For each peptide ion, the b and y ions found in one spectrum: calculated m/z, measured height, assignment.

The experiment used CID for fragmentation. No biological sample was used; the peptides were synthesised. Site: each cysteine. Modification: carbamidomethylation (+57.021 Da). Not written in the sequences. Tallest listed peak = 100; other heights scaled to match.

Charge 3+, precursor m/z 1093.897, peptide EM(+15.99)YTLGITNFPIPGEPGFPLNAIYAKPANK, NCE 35
[332.193] 1 y3
[396.224] 1 y7++
[429.246] 10 y4
[440.149] 1 b3
[488.285] 2 y9++
[541.196] 2 b4
[545.306] 4 y10++
[557.341] 5 y5
[601.848] 2 y11++
[628.378] 5 y6
[650.375] 21 y12++
[654.280] 6 b5
[711.302] 3 b6
[752.420] 1 y14++
[791.441] 20 y7
[800.946] 100 y15++
[824.386] 12 b7
[865.467] 7 y16++
[893.978] 8 y17++
[904.525] 7 y8
[925.434] 8 b8
[975.562] 7 y9
[999.046] 8 y19++
[1039.476] 14 b9
[1121.107] 61 y21++
[1186.545] 26 b10
[1202.689] 3 y11
[1283.598] 3 b11
[1285.194] 15 y24++
[1299.742] 11 y12
[1396.682] 48 b12
[1426.222] 1 b26++
[1446.810] 2 y13
[1474.749] 6 b27++
[1502.303] 6 y28++
[1510.267] 2 b28++
[1550.756] 1 b14
[1575.820] 1 y29++
[1600.885] 9 y15
[1679.799] 16 b15
[1776.851] 1 b16
[1786.949] 1 y17
[1833.873] 1 b17
[1884.001] 6 y18
[1980.941] 5 b18

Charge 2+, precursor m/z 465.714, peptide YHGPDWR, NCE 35
[175.119] 1 y1
[228.106] 2 b4++
[287.143] 1 y4++
[301.130] 75 b2
[358.151] 7 b3
[361.198] 45 y2
[384.183] 20 y6++
[476.225] 1 y3
[570.231] 31 b5
[573.278] 8 y4
[630.299] 100 y5
[756.310] 1 b6
[767.358] 1 y6

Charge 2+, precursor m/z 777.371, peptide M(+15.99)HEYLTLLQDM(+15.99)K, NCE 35
[285.102] 45 b2
[294.148] 43 y2
[396.173] 13 b6++
[409.175] 20 y3
[414.144] 51 b3
[432.728] 1 y7++
[489.270] 2 y8++
[509.257] 2 b8++
[537.234] 40 y4
[570.802] 1 y9++
[573.287] 1 b9++
[577.208] 32 b4
[630.800] 4 b10++
[635.323] 1 y10++
[650.318] 65 y5
[690.292] 71 b5
[703.853] 23 y11++
[704.318] 23 b11++
[763.402] 39 y6
[791.339] 15 b6
[864.450] 83 y7
[904.423] 38 b7
[977.534] 51 y8
[1017.507] 58 b8
[1140.597] 100 y9
[1145.566] 27 b9
[1260.593] 61 b10
[1269.640] 78 y10
[1406.698] 3 y11
[1407.628] 5 b11

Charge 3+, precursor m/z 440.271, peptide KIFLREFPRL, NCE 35
[132.102] 1 y1
[193.132] 1 y3++
[195.131] 1 b3++
[242.186] 1 b2
[266.666] 1 y4++
[288.203] 1 y2
[329.724] 1 b5++
[331.187] 1 y5++
[385.256] 4 y3
[389.255] 1 b3
[394.245] 1 b6++
[409.238] 2 y6++
[465.780] 5 y7++
[467.779] 1 b7++
[502.339] 1 b4
[532.324] 2 y4
[539.314] 92 y8++
[595.856] 100 y9++
[661.367] 2 y5
[787.482] 1 b6
[930.552] 1 y7
[934.551] 1 b7

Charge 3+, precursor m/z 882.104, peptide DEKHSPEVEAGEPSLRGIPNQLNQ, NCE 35
[261.119] 1 y2
[299.135] 1 b5++
[373.172] 1 b3
[374.203] 1 y3
[412.183] 1 b7++
[461.717] 1 b8++
[502.262] 1 y4
[510.231] 3 b4
[520.286] 1 y9++
[526.238] 1 b9++
[561.757] 1 b10++
[590.267] 2 b11++
[597.263] 2 b5
[616.305] 1 y5
[620.344] 1 y11++
[654.789] 4 b12++
[668.870] 7 y12++
[694.315] 1 b6
[703.315] 1 b13++
[713.358] 29 y6
[733.392] 1 y13++
[746.831] 2 b14++
[761.902] 1 y14++
[803.373] 3 b15++
[823.358] 1 b7
[826.442] 1 y7
[883.463] 1 y8
[909.935] 3 b17++
[911.476] 1 y17++
[922.427] 1 b8
[966.477] 100 b18++
[975.998] 1 y18++
[1015.003] 2 b19++
[1024.524] 1 y19++
[1039.564] 1 y9
[1051.469] 2 b9
[1072.024] 2 b20++
[1122.506] 2 b10
[1136.054] 11 b21++
[1152.648] 1 y10
[1179.528] 1 b11
[1192.596] 28 b22++
[1200.617] 1 y22++
[1239.680] 1 y11
[1249.617] 10 b23++
[1308.570] 3 b12
[1336.733] 3 y12
[1405.623] 1 b13
[1465.776] 1 y13
[1492.655] 1 b14
[1522.797] 1 y14
[1593.834] 1 y15
[1605.739] 1 b15
[1722.877] 1 y16
[1761.840] 1 b16
[1821.945] 1 y17
[1931.946] 1 b18

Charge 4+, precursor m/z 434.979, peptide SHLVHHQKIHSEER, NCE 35
[175.119] 5 y1
[217.106] 1 y3++
[219.770] 2 y5+++
[225.098] 34 b2
[257.465] 1 y6+++
[260.622] 5 y4++
[287.658] 5 b5++
[304.162] 16 y2
[323.179] 6 b8+++
[329.151] 7 y5++
[338.182] 12 b3
[342.849] 3 y8+++
[356.188] 6 b6++
[385.693] 2 y6++
[388.535] 66 y9+++
[406.560] 19 b10+++
[420.217] 9 b7++
[437.251] 1 b4
[449.741] 7 y7++
[467.244] 21 y11+++
[478.585] 12 b12+++
[484.265] 10 b8++
[504.939] 100 y12+++
[513.770] 9 y8++
[520.236] 17 y4
[521.599] 6 b13+++
[540.807] 4 b9++
[574.310] 20 b5
[582.299] 22 y9++
[609.336] 3 b10++
[650.829] 2 y10++
[657.295] 4 y5
[756.905] 1 y12++
[770.379] 2 y6
[898.474] 1 y7
[1026.533] 1 y8

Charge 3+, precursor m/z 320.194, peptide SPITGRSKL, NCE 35
[132.102] 1 y1
[174.118] 1 y3++
[185.092] 12 b2
[252.169] 1 y4++
[260.197] 1 y2
[280.679] 5 y5++
[298.176] 2 b3
[306.677] 1 b6++
[331.203] 20 y6++
[347.229] 1 y3
[350.193] 1 b7++
[387.745] 100 y7++
[399.224] 1 b4
[414.240] 4 b8++
[436.272] 51 y8++
[456.245] 1 b5
[503.330] 1 y4
[560.352] 2 y5
[612.346] 1 b6
[661.399] 2 y6
[699.378] 1 b7
[774.483] 1 y7

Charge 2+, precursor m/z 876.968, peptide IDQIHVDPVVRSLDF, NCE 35
[281.113] 1 y2
[357.177] 8 b3
[394.197] 1 y3
[411.211] 2 b7++
[418.237] 1 y7++
[470.261] 3 b4
[481.229] 1 y4
[524.277] 1 y9++
[607.320] 22 b5
[636.857] 3 b11++
[637.330] 14 y5
[642.341] 21 y11++
[680.373] 9 b12++
[698.883] 4 y12++
[706.388] 38 b6
[736.399] 17 y6
[736.915] 17 b13++
[762.912] 16 y13++
[794.428] 83 b14++
[820.426] 6 y14++
[821.415] 66 b7
[835.467] 4 y7
[932.520] 100 y8
[1017.536] 4 b9
[1047.547] 53 y9
[1116.605] 10 b10
[1146.615] 31 y10
[1272.706] 1 b11
[1283.674] 27 y11
[1359.738] 1 b12
[1396.758] 2 y12
[1472.822] 1 b13

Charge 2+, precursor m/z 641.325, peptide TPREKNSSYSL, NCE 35
[199.108] 1 b2
[219.134] 9 y2
[306.677] 1 b5++
[355.209] 6 b3
[363.698] 5 b6++
[382.197] 7 y3
[407.214] 9 b7++
[450.730] 10 b8++
[464.225] 4 y8++
[469.229] 4 y4
[484.251] 10 b4
[532.262] 100 b9++
[542.275] 8 y9++
[556.261] 3 y5
[575.778] 72 b10++
[590.801] 14 y10++
[612.346] 23 b5
[670.304] 3 y6
[726.389] 19 b6
[798.399] 6 y7
[813.421] 15 b7
[900.453] 19 b8
[927.442] 5 y8
[1063.517] 13 b9
[1083.543] 2 y9
[1150.549] 1 b10
[1180.596] 1 y10

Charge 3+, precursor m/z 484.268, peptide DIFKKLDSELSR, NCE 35
[175.119] 1 y1
[188.121] 1 y3++
[229.118] 6 b2
[262.151] 3 y2
[296.158] 1 y5++
[316.692] 1 b5++
[353.672] 1 y6++
[373.234] 2 b6++
[375.235] 11 y3
[376.187] 2 b3
[410.214] 1 y7++
[430.747] 15 b7++
[474.261] 4 y8++
[474.263] 4 b8++
[504.278] 5 y4
[504.282] 5 b4
[538.309] 11 y9++
[538.785] 7 b9++
[591.310] 19 y5
[595.327] 1 b10++
[611.843] 100 y10++
[632.377] 8 b5
[638.843] 1 b11++
[668.385] 1 y11++
[706.337] 5 y6
[745.461] 1 b6
[819.421] 4 y7
[860.488] 1 b7
[947.516] 5 y8
[947.520] 5 b8
[1075.611] 1 y9
[1076.562] 1 b9
[1222.679] 1 y10
[1276.678] 1 b11

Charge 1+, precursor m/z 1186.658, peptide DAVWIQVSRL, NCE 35
[375.235] 1 y3
[472.219] 5 b4
[474.303] 1 y4
[585.303] 7 b5
[602.362] 1 y5
[713.362] 3 b6
[715.446] 2 y6
[812.430] 4 b7
[899.462] 1 b8
[901.525] 2 y7
[1000.594] 2 y8
[1055.563] 15 b9
[1071.631] 100 y9